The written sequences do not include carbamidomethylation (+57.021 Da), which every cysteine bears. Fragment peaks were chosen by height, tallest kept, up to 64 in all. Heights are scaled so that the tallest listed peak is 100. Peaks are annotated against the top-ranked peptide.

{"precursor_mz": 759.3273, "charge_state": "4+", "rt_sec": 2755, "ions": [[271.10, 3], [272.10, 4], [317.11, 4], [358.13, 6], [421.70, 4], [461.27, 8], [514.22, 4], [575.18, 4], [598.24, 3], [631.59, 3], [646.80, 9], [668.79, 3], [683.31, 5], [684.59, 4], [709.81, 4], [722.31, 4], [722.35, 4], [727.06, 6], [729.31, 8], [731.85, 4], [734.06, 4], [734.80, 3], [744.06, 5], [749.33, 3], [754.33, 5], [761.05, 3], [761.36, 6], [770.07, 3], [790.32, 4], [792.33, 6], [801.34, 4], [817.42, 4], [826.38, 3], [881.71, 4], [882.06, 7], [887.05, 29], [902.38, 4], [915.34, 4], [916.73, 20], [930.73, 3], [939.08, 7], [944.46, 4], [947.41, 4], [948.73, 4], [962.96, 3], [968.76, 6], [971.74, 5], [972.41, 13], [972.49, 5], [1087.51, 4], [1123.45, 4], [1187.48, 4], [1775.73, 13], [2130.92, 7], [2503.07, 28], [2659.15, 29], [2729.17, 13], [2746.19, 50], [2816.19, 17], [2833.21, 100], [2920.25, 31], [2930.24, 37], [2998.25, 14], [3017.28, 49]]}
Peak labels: 2833.21 = y25 | 2746.19 = y24 | 2920.25 = y26 | 2659.15 = y23 | 887.05 = y23+++ | 2503.07 = y21 | 2816.19 = y25-NH3 | 2729.17 = y24-NH3 | 646.80 = y11++ | 461.27 = y4 | 2130.92 = y18 | 358.13 = b4-H2O | 790.32 = b8 | 317.11 = internal DSN | 271.10 = b3-H2O
Call: NSSSGVEENHDLNMNNPHN(deam)GFYDSNLK
Posterior probability: 0.70
Runners-up: -

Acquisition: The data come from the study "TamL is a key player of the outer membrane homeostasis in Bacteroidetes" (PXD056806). Organism of origin: Flavobacterium johnsoniae. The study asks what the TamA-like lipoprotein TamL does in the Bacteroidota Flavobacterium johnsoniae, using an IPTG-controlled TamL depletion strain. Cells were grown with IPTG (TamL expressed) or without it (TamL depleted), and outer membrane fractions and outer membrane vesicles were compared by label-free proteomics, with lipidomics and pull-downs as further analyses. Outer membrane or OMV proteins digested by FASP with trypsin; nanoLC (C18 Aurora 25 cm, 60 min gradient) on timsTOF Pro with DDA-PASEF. Sample details: medium: CYE medium. Digested with trypsin. MS instrument: timsTOF Pro.